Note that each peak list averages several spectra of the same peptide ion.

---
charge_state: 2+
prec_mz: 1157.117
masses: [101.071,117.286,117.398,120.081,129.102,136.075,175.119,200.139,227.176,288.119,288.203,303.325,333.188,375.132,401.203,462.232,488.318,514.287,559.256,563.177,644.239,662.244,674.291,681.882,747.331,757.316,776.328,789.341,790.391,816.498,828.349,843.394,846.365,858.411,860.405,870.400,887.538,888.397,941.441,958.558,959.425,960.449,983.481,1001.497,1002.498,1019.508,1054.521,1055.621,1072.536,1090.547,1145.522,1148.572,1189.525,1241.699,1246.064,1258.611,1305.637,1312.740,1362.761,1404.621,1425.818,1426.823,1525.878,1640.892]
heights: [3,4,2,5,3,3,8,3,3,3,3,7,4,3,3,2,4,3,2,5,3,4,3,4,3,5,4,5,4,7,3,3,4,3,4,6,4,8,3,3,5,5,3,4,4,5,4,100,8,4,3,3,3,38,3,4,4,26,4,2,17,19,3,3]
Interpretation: LLTGEC[Carbamidomethyl]DVLAWPAASQLSILR, firm
Elemental formula: C103H169N27O31S
Share of listed intensity explained: 67%
Bonds covered: 13 of 20
Order not fixed by the main ion series: T3-E5, C6-D7, S15-L17, S18-I19
Annotated peaks: 101.071 = imm. Q, 175.119 = y1, 227.176 = b2, 288.119 = int(TGE), 288.203 = y2, 375.132 = int(C[Carbamidomethyl]DV), 401.203 = int(LTGE), 488.318 = y4, 514.287 = b5, 789.341 = b7, 816.498 = y7, 870.400 = b8-18, 887.538 = y8, 958.558 = y9, 983.481 = b9-18, 1001.497 = b9, 1002.498 = b9 13C, 1054.521 = b10-18, 1055.621 = y10, 1072.536 = b10, 1241.699 = y11, 1258.611 = b11, 1312.740 = y12, 1425.818 = y13, 1426.823 = y13 13C

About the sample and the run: Sampled organism(s): Escherichia coli. Fragmentation type: HCD.